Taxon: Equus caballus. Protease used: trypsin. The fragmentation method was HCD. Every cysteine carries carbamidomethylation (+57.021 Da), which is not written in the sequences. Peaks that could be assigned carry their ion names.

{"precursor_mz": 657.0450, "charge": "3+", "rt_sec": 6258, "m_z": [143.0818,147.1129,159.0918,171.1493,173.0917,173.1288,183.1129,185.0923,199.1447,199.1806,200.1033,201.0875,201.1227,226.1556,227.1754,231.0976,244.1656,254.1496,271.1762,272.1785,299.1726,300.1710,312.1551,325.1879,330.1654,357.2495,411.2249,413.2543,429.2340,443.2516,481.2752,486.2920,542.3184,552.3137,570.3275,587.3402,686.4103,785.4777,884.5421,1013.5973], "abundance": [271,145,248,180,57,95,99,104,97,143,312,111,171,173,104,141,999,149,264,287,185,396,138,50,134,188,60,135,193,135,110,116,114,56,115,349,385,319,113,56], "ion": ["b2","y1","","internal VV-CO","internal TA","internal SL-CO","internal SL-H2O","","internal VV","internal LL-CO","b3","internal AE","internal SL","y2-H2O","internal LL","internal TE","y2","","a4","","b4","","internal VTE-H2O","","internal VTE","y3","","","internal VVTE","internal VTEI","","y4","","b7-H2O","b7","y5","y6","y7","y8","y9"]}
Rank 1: AAGVASLLTTAEVVVTEIPK
Est. probability: 99%
Formula: C88H153N21O29
Calculated mass: 1968.1143 Da
Explained intensity: 78%
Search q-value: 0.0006
Measured neutral mass: 1968.113 Da
Peptide ends: one end was not made by the enzyme
Residues the ladder does not order: A5-L7, L8-A11